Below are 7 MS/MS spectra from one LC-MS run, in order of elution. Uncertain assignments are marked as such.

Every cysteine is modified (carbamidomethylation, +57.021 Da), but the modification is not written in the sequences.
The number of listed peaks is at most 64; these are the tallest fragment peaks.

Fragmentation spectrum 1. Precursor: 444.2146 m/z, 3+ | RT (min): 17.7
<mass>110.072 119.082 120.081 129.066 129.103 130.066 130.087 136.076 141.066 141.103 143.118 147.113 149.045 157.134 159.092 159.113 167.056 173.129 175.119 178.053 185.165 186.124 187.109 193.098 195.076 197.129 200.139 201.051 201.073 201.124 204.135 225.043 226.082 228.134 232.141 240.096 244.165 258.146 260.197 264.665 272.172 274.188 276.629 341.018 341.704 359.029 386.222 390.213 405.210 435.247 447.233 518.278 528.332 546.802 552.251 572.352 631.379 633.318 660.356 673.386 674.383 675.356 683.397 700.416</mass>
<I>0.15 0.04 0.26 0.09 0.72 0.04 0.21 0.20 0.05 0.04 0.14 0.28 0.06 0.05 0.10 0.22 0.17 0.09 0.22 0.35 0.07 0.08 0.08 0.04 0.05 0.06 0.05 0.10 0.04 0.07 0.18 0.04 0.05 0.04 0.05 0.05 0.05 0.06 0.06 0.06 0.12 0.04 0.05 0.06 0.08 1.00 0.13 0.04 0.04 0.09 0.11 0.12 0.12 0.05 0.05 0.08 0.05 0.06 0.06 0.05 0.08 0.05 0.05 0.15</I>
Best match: GKNHDFNAGWGK [0.98]
Identified fragments: [(147.113, "y1"), (204.135, "y2"), (390.213, "y3"), (447.233, "y4"), (518.278, "y5"), (186.124, "b2"), (552.251, "b5"), (276.629, "b5(2+)"), (129.103, "y1-18"), (130.087, "y1-17"), (187.109, "y2-17"), (272.172, "a3"), (110.072, "immonium H"), (120.081, "immonium F"), (159.092, "immonium W")]

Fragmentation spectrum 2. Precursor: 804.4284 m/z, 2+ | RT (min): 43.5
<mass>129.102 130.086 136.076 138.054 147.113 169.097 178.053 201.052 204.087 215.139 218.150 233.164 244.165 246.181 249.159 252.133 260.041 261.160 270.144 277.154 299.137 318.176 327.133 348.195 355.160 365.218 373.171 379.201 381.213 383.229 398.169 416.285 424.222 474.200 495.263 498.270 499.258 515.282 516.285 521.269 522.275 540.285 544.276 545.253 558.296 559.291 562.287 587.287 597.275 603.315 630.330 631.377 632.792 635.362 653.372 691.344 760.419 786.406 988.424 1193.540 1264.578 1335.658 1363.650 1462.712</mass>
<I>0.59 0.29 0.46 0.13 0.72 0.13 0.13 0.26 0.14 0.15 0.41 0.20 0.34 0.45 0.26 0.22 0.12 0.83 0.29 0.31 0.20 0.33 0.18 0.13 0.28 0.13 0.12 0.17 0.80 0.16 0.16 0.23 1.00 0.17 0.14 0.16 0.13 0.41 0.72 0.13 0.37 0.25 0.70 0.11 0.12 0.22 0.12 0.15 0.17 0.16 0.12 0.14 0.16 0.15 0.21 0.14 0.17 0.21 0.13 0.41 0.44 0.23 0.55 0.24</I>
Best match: no peptide assigned
Seems to contain ions of: IYVNSDRETDAVVK [z=2] - y1 147.113, y2 246.181, b2 277.154, y4 416.285, b10 1193.540, b11 1264.578, b12 1363.650, b13 1462.712

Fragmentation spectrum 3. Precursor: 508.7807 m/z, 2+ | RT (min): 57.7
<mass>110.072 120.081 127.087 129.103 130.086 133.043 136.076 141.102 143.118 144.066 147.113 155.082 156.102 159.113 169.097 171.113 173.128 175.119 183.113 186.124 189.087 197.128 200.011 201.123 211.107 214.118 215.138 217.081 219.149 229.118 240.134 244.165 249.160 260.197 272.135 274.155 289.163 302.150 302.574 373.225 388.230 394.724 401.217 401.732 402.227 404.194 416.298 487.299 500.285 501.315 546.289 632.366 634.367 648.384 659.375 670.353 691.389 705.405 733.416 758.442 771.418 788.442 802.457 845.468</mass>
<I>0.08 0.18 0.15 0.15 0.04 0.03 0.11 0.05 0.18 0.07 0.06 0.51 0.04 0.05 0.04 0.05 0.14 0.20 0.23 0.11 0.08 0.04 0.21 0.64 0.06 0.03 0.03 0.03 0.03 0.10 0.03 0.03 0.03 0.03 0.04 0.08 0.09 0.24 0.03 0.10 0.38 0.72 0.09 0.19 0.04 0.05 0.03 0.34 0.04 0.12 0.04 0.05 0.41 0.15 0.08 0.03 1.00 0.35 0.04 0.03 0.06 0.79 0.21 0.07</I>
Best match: EVPGFVVNR [0.99]
Identified fragments: [(175.119, "y1"), (289.163, "y2"), (388.230, "y3"), (487.299, "y4"), (634.367, "y5"), (691.389, "y6"), (788.442, "y7"), (394.724, "y7(2+)"), (229.118, "b2"), (272.135, "y2-17"), (771.418, "y7-17"), (211.107, "b2-18"), (201.123, "a2"), (127.087, "internal PG-28"), (155.082, "internal PG"), (186.124, "internal VN-28"), (197.128, "internal VP"), (214.118, "internal VN"), (302.150, "internal PGF"), (401.217, "internal VPGF"), (500.285, "internal PGFVV"), (120.081, "immonium F")]

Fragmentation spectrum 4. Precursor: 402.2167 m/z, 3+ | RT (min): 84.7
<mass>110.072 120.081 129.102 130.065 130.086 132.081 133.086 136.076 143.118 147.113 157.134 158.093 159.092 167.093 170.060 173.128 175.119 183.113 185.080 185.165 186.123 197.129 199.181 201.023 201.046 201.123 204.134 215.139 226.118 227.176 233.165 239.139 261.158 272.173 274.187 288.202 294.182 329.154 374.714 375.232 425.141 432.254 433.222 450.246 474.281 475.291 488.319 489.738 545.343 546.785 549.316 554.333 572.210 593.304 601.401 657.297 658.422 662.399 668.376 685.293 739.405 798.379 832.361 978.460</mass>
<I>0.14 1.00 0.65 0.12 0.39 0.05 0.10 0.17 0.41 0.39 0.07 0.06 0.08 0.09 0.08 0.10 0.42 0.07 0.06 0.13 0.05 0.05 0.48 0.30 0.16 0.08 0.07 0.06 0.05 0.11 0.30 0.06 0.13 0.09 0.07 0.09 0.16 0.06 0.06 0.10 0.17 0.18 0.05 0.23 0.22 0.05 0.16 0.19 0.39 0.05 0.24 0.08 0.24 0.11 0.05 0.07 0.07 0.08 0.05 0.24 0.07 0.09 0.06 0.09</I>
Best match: unassigned

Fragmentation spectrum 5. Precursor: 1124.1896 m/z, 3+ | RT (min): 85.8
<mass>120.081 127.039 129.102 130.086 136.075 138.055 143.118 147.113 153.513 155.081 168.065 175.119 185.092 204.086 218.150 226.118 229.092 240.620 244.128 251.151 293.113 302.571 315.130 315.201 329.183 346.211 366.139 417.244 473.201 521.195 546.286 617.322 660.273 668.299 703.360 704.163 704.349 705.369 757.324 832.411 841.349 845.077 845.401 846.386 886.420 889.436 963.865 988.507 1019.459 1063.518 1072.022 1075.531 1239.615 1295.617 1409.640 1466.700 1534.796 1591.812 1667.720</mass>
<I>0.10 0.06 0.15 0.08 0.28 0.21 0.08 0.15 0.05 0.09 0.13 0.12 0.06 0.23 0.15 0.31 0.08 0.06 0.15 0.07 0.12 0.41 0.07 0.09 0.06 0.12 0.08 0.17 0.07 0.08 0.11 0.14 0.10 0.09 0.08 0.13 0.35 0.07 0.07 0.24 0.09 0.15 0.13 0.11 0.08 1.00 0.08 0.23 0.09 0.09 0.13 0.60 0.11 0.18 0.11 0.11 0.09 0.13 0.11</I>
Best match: ATAVSDNGFGVGGGNTQGINSGNGYSVGGASAEAQAK [0.90]
Identified fragments: [(147.113, "y1"), (218.150, "y2"), (346.211, "y3"), (417.244, "y4"), (546.286, "y5"), (617.322, "y6"), (704.349, "y7"), (832.411, "y9"), (889.436, "y10"), (988.507, "y11"), (1075.531, "y12"), (1295.617, "y14"), (1409.640, "y15"), (1466.700, "y16"), (244.128, "b3"), (1019.459, "b11"), (129.102, "y1-18"), (130.086, "y1-17"), (329.183, "y3-17"), (155.081, "b2-18"), (226.118, "b3-18"), (229.092, "internal GGN"), (120.081, "immonium F"), (136.075, "immonium Y")]

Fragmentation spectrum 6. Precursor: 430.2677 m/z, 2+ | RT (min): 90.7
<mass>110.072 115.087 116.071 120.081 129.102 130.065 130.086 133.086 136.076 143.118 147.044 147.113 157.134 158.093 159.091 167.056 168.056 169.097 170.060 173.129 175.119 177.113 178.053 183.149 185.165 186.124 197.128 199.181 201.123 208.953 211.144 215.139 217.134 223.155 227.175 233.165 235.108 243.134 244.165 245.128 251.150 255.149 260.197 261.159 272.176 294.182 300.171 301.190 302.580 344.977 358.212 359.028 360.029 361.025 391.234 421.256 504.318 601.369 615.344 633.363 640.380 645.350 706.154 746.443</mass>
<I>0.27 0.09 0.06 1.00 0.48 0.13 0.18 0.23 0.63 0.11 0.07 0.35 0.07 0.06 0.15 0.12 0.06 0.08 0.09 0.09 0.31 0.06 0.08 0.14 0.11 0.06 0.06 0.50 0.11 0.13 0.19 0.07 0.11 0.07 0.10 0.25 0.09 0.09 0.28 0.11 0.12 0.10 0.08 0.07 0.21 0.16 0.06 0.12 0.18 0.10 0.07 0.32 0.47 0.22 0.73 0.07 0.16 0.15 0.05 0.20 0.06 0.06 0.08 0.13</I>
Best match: LLELPFK [0.95]
Identified fragments: [(147.113, "y1"), (294.182, "y2"), (391.234, "y3"), (504.318, "y4"), (633.363, "y5"), (746.443, "y6"), (227.175, "b2"), (129.102, "y1-18"), (130.086, "y1-17"), (615.344, "y5-18"), (199.181, "a2"), (358.212, "internal LPF"), (120.081, "immonium F")]

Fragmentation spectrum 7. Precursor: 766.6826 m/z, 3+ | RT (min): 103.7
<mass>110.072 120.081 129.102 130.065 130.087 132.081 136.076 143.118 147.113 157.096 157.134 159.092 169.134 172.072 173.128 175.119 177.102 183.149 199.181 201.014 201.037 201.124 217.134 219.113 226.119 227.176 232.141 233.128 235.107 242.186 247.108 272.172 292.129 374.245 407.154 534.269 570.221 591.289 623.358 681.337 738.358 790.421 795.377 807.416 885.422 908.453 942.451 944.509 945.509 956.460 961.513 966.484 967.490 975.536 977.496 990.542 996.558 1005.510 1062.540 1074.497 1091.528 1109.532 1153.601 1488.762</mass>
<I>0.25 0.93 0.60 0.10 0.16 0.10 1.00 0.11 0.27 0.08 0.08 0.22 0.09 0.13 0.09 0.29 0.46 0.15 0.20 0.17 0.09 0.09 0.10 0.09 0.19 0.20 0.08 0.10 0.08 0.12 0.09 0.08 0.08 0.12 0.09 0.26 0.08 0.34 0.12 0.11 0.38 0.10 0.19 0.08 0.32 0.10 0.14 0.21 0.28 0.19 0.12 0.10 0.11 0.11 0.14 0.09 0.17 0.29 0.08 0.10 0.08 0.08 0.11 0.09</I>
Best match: none found

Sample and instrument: Sample source (organism): Tenebrio molitor. Conditions of this sample: material: ovary; time: 1 days post-eclosion. For digestion, trypsin was used. For these measurements the instrument was Q Exactive HF and fragmentation was done by HCD.